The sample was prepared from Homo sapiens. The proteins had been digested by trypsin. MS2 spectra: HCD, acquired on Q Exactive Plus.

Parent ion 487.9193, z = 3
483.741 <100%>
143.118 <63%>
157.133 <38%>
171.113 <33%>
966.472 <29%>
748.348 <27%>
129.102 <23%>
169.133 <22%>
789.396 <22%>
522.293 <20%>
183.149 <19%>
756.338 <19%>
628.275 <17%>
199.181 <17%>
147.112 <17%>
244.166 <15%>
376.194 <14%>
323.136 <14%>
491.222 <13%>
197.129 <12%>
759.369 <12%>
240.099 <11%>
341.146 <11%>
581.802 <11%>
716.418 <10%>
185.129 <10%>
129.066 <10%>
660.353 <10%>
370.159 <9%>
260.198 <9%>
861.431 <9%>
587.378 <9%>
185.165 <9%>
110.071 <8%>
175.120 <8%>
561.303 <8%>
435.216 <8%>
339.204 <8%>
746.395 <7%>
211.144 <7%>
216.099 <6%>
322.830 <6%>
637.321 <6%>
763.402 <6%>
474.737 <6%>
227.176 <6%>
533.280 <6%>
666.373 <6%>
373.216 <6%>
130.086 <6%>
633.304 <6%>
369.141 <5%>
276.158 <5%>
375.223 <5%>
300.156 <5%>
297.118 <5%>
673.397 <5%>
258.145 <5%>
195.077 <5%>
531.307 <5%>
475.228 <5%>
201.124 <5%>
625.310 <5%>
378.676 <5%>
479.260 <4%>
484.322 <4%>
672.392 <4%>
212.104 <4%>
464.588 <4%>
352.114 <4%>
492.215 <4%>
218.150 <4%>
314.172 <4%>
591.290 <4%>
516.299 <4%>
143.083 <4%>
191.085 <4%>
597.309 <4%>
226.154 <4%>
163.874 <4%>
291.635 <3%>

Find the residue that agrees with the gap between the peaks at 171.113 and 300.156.
A difference of 129.043 is observed; it matches glutamate (E), residue mass 129.043.

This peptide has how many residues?
It has 14 residues.

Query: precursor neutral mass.
Result 1460.736 Da; calc: (m/z − 1.00728) × 3.

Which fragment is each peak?
175.120 [y1 +R]; 376.194 [y4 +GGS]; 491.222 [y5 +N(+0.98)]; 628.275 [y6 +H]; 756.338 [y7 +Q]; 378.676 [y7(2+)]; 435.216 [y8(2+) +I]; 966.472 [y9 +P]; 483.741 [y9(2+)]; 533.280 [y10(2+) +V]; 581.802 [y11(2+) +P]; 171.113 [b2 +GL]; 300.156 [b3 +E]; 370.159 [y7-NH3(2+)]; 474.737 [y9-H2O(2+)]; 475.228 [y9-NH3(2+)]; 637.321 [y12-H2O(2+)]; 143.118 [a2]; 339.204 [int. PIQ]; 591.290 [int. PIQHN(+0.98)]; 110.071 [Imm-H]

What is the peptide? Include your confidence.
1. GLEPVPIQHN(+0.98)GGSR	0.99

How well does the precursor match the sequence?
The expected m/z is 487.9197, making the error -0.8 ppm.

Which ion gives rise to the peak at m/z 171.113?
What appears at m/z 171.113 is b2, namely the first 2 residues (GL), charge 1+.

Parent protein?
Isoform 2 of BRCA2 and CDKN1A-interacting protein (BCCIP, Q9P287-2), residues 274 to 287.

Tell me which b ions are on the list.
b2 and b3.